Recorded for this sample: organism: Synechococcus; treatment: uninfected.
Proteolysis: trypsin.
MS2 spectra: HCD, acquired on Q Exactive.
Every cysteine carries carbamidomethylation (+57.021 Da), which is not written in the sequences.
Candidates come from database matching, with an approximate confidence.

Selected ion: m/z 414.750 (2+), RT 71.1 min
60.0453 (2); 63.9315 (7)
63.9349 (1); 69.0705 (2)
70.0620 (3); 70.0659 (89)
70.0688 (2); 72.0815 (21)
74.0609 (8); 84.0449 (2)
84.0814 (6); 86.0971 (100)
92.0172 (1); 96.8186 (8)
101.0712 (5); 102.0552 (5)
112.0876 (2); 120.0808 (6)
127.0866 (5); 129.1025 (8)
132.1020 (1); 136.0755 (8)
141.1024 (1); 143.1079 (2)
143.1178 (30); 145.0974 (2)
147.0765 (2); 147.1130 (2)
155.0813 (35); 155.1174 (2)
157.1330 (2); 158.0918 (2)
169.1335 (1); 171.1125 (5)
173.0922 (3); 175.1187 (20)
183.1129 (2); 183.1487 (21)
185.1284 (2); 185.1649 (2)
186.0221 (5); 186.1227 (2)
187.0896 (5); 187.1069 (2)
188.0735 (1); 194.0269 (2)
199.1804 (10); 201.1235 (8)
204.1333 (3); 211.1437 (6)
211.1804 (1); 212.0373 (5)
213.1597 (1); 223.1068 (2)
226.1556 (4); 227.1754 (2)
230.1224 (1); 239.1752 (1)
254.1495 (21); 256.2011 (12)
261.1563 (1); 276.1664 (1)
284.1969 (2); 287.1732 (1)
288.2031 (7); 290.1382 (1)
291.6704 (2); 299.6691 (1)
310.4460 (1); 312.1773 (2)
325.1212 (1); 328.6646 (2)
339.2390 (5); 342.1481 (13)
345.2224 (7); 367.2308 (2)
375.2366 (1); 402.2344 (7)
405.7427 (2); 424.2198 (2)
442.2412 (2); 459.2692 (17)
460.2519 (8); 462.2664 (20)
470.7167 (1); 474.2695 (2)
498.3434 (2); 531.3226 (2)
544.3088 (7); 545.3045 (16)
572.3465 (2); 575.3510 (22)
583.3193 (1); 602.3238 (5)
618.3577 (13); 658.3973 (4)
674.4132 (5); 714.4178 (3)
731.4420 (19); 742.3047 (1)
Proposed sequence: PGVISVTR - 99%
Mods: none
Calculated mass: 827.4865 Da
Intensity explained: 55%
Backbone bonds with an ion: 7 of 7
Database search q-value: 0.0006
Precursor neutral mass: 827.485 Da
Stretches of unproven order: none
Identified fragments: 175.1187 -> y1; 276.1664 -> y2; 375.2366 -> y3; 462.2664 -> y4; 575.3510 -> y5; 674.4132 -> y6; 731.4420 -> y7; 155.0813 -> b2; 254.1495 -> b3; 367.2308 -> b4; 158.0918 -> y1-NH3; 714.4178 -> y7-NH3; 127.0866 -> a2; 226.1556 -> a3; 339.2390 -> a4; 405.7427 -> p-H2O(2+); 183.1129 -> IS-H2O internal; 185.1649 -> VI-CO internal; 187.1069 -> SV internal; 201.1235 -> IS internal; 213.1597 -> VI internal; 60.0453 -> immonium S; 70.0659 -> immonium P; 72.0815 -> immonium V; 74.0609 -> immonium T; 86.0971 -> immonium L/I; 112.0876 -> immonium R-NH3